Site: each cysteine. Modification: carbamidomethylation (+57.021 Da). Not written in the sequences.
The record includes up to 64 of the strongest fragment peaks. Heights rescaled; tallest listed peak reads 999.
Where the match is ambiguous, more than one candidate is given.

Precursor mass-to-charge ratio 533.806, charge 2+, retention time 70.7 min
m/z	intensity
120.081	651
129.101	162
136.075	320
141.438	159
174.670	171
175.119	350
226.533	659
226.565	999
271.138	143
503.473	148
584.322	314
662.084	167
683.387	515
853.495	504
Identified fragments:
  175.119 y1
  584.322 y4
  683.387 y5
  853.495 y7
  271.138 b4
  120.081 Imm-F
  136.075 Imm-Y
Peptide call: GGVGLVVYFR, probability 0.99
Formula: C51H79N13O12
Monoisotopic mass: 1065.5971 Da
Share of listed intensity explained: 53%

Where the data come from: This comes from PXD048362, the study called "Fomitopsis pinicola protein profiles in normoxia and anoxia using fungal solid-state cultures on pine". Sample from Fomitopsis pinicola. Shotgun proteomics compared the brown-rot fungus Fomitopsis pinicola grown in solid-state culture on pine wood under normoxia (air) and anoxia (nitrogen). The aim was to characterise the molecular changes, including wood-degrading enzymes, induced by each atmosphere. Protease for the digest: trypsin. Spectra were acquired on Orbitrap Exploris 480.